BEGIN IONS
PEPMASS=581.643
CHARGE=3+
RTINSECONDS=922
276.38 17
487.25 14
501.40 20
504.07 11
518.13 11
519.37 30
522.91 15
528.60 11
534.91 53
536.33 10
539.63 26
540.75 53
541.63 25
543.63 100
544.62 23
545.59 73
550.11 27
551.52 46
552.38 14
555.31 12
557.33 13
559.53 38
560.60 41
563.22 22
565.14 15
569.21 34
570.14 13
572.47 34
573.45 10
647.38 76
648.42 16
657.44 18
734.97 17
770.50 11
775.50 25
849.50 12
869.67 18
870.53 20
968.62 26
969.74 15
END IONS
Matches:
  DRQQEIVVKGANETR 0.99
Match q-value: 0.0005
Residues the ladder does not order: D1-E5, G10-A11, N12-E13, T14-R15
Annotated peaks:
y2: 276.38
y9++: 487.25
y4: 519.37
y14+++ or y10++: 543.63
y6: 647.38
y6 isotope: 648.42
b5: 657.44
b6: 770.50
y7: 775.50
b7: 869.67
b8: 968.62
b8 isotope: 969.74

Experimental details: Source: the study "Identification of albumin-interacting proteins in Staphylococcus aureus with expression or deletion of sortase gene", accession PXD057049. Source species: Staphylococcus aureus. Sample details: genotype: wild type; treatment: albumin bait; extract: albumin pull-down. Proteins were cut into peptides with trypsin. Precursors were fragmented using CID; instrument: LTQ Orbitrap Elite. Fragment masses are of low resolution, good to about 0.5 m/z.